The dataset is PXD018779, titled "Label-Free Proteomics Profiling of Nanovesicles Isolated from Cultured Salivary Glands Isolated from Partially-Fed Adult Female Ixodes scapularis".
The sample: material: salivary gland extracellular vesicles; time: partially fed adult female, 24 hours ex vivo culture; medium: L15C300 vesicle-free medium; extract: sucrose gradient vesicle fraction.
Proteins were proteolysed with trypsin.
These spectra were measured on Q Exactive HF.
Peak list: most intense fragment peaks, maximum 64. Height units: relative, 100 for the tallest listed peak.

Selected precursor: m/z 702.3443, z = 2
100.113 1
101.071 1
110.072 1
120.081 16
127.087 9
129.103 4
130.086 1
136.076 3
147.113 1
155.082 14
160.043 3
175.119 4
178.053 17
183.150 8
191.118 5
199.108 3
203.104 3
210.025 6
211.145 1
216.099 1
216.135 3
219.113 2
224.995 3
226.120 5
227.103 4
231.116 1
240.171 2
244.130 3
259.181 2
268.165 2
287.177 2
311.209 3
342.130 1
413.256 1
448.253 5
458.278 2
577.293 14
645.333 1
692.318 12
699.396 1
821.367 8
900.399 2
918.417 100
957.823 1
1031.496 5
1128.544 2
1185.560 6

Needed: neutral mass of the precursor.
The calculation (m/z − 1.00728) × 2 returns 1402.674 Da.

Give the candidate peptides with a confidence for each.
FAGPLPEDEATTR [0.99]

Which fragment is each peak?
imm(F) (120.08); internal GP-CO (127.09); internal GP (155.08); y1 (175.12); internal PL-CO (183.15); a2 (191.12); internal PE-CO (199.11); internal TT (203.10); internal PL (211.15); b2 (219.11); internal AGP (226.12); internal PE (227.10); internal GPL (268.17); internal PED (342.13); y4 (448.25); y5 (577.29); y6 (692.32); y7 (821.37); y8-H2O (900.40); y8 (918.42); y9 (1031.50); y10 (1128.54); y11 (1185.56)

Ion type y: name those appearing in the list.
y1, y4, y5, y6, y7, y8, y9, y10 and y11.

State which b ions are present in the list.
b2.

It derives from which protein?
Putative microtubule-actin cross-linking factor 1-like isoform x4 (A0A4D5RZQ3), residues 7913 to 7925; the same sequence is also encoded elsewhere (other genes: 2).